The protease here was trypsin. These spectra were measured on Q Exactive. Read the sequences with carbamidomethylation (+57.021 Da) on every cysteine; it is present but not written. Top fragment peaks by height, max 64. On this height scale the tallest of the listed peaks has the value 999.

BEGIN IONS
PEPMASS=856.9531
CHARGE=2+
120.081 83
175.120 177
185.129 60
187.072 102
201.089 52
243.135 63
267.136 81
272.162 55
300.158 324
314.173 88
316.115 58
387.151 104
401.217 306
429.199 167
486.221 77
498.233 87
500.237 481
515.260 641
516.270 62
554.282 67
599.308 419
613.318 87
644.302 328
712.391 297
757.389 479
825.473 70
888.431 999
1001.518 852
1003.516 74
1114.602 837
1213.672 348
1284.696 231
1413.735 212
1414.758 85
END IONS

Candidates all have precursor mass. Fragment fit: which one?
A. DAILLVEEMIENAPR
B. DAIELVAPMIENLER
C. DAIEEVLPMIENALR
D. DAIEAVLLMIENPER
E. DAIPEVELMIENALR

DAIEAVLLMIENPER, labeled D.

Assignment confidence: high, 99%
Fragment ions: y1 = 175.120; AI internal = 185.129; b2 = 187.072; EA internal = 201.089; IE internal = 243.135; a3 = 272.162; b3 = 300.158; AIE internal = 314.173; y3 = 401.217; b4 = 429.199; y4-NH3 = 498.233; b5 = 500.237; y4 = 515.260; b6 = 599.308; y5 = 644.302; b7 = 712.391; y6 = 757.389; b8 = 825.473; y7 = 888.431; y8 = 1001.518; y9 = 1114.602; y10 = 1213.672; y11 = 1284.696; y12 = 1413.735